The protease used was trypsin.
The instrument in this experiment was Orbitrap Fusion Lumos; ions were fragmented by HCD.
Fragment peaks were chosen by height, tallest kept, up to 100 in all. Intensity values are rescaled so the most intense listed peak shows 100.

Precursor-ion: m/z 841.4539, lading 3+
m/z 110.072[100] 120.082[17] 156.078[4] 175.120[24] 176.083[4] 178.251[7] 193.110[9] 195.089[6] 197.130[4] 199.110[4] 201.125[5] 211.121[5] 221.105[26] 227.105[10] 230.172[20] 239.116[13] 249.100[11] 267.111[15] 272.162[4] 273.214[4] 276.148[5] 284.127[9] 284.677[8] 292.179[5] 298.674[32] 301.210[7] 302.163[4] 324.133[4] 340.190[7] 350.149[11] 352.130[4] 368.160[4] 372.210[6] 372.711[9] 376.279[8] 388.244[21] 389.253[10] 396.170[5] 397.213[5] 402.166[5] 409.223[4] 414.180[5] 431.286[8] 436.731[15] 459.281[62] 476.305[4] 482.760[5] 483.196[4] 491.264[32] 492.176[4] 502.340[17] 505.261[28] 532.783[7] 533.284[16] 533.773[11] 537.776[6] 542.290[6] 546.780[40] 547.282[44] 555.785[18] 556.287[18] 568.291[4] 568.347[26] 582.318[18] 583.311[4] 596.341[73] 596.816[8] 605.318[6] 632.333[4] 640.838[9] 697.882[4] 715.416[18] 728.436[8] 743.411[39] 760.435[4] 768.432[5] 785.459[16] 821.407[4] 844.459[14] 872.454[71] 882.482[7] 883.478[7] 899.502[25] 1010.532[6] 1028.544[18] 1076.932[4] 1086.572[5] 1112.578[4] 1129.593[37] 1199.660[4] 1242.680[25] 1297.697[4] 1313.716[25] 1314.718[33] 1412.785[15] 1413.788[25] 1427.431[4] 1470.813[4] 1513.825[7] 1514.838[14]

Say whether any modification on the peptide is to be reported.
Yes. Mods: a TMT 6/10/11-plex tag on the N-terminus.

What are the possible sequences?
  [+229.1629]-ASAHFEHTVAITENGPEILTR: near certain, 99%

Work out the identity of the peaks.
110.07  immonium H
120.08  immonium F
175.12  y(1)
199.11  PE-28 internal
201.13  TV internal
211.12  HT-28 internal
221.11  HT-18 internal
227.11  PE internal
230.17  whole tag
239.12  HT internal
249.10  EH-18 internal
267.11  EH internal
272.16  TVA internal
273.21  a(1)
284.13  GPE internal
298.67  b(4)(2+)
301.21  b(1)
340.19  PEI internal
350.15  EHT-18 internal
368.16  EHT internal
372.21  b(5)(2+)
388.24  b(2)
389.25  y(3)
396.17  HFE-18 internal
397.21  GPEI internal
402.17  TENG internal
409.22  HTVA internal
414.18  HFE internal
431.29  a(3)
436.73  b(6)(2+)
459.28  b(3)
502.34  y(4)
505.26  b(7)(2+)
546.78  b(8)-18(2+)
547.28  b(8)-18(2+)+i
555.79  b(8)(2+)
556.29  b(8)(2+)+i
568.35  a(4)
596.34  b(4)
605.32  b(9)(2+)
640.84  b(10)(2+)
715.42  a(5)
728.44  y(6)
743.41  b(5)
768.43  y(7)-17
785.46  y(7)
844.46  a(6)
872.45  b(6)
882.48  y(8)-17
883.48  y(8)-17+i
899.50  y(8)
1010.53  y(9)-18
1028.54  y(9)
1112.58  y(10)-17
1129.59  y(10)
1242.68  y(11)
1313.72  y(12)
1314.72  y(12)+i
1412.79  y(13)
1413.79  y(13)+i
1513.83  y(14)

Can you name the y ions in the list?
y1, y3, y4, y6, y7, y8, y9, y10, y11, y12, y13 and y14.

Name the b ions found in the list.
b1, b2, b3, b4, b5, b6, b7, b8, b9 and b10.

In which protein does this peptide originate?
Methionine aminopeptidase (map, B8G1Y8), residues 227 to 247.